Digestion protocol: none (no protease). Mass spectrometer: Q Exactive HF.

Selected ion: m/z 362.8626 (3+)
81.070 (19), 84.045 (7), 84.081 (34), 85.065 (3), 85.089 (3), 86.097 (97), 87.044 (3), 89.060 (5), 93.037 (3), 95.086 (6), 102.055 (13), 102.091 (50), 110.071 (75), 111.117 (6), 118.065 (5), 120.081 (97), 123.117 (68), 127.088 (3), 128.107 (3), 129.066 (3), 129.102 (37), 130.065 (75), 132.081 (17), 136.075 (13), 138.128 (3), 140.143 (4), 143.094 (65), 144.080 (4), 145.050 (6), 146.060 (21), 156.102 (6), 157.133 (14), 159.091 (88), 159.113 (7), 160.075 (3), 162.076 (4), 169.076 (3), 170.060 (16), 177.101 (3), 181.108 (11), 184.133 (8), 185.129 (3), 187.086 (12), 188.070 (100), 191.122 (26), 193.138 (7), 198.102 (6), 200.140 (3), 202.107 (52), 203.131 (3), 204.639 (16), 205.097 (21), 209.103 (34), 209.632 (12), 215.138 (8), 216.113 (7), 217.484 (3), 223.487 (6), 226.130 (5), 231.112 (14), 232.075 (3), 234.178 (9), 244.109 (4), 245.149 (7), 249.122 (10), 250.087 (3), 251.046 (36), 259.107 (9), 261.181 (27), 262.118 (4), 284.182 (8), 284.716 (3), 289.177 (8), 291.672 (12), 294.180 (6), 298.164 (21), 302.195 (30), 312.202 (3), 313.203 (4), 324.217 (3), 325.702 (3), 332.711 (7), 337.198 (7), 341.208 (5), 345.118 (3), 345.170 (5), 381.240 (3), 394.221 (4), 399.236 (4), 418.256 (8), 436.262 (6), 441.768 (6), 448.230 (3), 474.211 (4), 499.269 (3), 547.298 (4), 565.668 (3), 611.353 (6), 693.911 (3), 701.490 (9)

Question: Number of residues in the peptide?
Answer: It has 9 residues.

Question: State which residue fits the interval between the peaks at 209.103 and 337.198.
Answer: It works out to 128.095, which fits lysine (K) (residue mass 128.095).

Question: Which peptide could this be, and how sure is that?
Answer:
#1 HAKVLEFGW, 95%

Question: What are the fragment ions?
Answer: Imm-E-H2O = 84.05 | Imm-K-NH3 = 84.08 | Imm-L/I = 86.10 | Imm-E = 102.06 | Imm-H = 110.07 | Imm-F = 120.08 | Imm-W = 159.09 | a2 = 181.11 | y1-H2O = 187.09 | y1 = 205.10 | b2 = 209.10 | b4-H2O^2+ = 209.63 | y2-H2O = 244.11 | y2 = 262.12 | b3 = 337.20 | b4-H2O = 418.26 | b4 = 436.26

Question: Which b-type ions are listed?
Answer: b2, b3 and b4.